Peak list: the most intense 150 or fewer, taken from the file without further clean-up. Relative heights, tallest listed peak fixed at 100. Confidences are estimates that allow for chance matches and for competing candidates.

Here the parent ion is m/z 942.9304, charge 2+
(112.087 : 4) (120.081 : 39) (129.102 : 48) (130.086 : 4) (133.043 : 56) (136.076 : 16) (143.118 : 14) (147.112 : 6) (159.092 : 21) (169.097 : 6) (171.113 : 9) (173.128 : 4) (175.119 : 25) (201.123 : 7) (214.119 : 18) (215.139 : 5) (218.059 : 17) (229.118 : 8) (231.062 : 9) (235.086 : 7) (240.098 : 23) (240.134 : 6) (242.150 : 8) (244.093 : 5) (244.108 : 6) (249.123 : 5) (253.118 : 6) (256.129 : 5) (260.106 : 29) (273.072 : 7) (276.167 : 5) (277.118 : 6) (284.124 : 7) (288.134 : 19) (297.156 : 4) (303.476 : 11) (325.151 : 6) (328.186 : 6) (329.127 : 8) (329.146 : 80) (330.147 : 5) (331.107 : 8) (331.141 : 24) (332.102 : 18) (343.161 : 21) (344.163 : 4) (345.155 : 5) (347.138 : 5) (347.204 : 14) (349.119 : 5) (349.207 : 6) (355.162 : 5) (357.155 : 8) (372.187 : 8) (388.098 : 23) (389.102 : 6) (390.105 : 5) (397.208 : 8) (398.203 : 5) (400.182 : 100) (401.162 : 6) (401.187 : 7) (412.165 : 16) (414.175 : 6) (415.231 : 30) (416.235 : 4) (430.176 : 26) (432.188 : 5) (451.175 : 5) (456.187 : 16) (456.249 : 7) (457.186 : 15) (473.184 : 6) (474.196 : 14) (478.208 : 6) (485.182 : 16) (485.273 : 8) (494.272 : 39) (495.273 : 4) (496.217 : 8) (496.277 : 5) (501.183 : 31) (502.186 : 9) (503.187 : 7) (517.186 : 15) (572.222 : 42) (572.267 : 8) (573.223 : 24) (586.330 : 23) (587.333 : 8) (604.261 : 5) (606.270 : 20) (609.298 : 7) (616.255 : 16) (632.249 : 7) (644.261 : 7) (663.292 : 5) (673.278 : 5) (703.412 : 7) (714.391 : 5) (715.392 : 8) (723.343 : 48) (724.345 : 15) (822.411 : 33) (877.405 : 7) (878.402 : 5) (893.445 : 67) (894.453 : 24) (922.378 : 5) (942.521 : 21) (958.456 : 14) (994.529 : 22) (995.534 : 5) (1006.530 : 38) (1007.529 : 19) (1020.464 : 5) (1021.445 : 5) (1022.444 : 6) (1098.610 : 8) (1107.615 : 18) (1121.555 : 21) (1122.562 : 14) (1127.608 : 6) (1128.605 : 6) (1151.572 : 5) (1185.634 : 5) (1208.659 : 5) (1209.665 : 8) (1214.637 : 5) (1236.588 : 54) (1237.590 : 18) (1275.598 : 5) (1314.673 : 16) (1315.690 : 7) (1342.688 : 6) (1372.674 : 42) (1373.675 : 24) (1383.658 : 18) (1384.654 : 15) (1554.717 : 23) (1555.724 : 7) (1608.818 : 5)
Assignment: GLC[+57.0215]GNFDDIAVNDFATR [99%]
Modifications: carbamidomethylation on C3 | Formula: C80H121N23O28S | Calculated mass: 1883.8472 Da | Intensity explained: 43% | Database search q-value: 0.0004 | Protein match: Mucin-5AC (MUC5AC, P98088) | Location: 1034-1050 | Peptide ends: one end was not made by the enzyme
Peak assignments:
112.09 R-NH3 immonium
120.08 F immonium
133.04 C(cam) immonium
143.12 a2
171.11 b2
175.12 y1
276.17 y2
329.15 VND internal
330.15 VND internal M+1
331.14 b3
332.10 C[+57.0215]GN internal
347.20 y3
400.18 AVND internal
401.19 AVND internal M+1
485.18 b5-NH3
494.27 y4
495.27 y4 M+1
609.30 y5
632.25 b6-NH3
723.34 y6
724.35 y6 M+1
822.41 y7
893.45 y8
894.45 y8 M+1
1006.53 y9
1007.53 y9 M+1
1121.56 y10
1122.56 y10 M+1
1236.59 y11
1237.59 y11 M+1
1383.66 y12
1384.65 y12 M+1
1554.72 y14
1555.72 y14 M+1

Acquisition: The sample comes from Homo sapiens. Protease for the digest: trypsin. Data acquired on Q Exactive HF.